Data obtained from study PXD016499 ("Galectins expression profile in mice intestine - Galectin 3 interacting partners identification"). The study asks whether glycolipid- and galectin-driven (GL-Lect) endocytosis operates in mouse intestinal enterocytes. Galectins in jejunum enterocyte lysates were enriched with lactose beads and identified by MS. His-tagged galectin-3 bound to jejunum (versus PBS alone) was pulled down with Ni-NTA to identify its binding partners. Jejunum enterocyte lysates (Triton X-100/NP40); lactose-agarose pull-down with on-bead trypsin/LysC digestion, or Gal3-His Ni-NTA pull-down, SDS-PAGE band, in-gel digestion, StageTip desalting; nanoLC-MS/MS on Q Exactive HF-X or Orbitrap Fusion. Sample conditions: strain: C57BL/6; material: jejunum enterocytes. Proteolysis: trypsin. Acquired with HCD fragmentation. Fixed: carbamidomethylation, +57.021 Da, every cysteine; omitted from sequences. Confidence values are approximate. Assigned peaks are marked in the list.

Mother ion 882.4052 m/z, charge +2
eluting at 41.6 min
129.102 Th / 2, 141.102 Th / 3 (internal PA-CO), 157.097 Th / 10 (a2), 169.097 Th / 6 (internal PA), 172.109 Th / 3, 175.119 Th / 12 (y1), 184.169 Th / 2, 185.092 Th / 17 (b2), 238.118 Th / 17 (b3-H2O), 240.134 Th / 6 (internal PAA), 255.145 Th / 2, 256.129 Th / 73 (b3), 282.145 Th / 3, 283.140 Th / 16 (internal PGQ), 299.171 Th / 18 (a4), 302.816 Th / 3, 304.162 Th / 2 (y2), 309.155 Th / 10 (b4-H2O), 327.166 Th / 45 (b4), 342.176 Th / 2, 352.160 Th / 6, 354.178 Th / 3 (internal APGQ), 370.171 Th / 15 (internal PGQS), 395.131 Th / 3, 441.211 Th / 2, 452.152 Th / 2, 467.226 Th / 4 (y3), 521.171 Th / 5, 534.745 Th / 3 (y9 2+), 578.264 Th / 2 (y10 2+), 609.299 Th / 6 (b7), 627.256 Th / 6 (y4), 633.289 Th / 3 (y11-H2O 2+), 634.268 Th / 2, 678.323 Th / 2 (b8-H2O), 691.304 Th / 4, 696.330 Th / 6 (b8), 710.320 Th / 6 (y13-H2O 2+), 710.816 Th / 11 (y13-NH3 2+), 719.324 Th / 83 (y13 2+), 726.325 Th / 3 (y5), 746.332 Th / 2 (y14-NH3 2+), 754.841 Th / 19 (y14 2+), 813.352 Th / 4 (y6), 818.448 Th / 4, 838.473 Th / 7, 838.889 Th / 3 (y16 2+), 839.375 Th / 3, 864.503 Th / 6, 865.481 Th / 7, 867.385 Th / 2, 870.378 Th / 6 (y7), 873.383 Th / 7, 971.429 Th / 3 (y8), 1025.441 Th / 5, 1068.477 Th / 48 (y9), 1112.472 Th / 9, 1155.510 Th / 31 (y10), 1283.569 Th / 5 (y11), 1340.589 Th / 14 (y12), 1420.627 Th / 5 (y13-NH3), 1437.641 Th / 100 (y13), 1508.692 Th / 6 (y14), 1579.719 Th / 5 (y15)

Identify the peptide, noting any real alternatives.
SPAAPGQSPTGSVCYER 99%

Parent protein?
Cold shock domain-containing protein E1 (Csde1, Q91W50), residues 116 to 132.

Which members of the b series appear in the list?
b2, b3, b4, b7 and b8.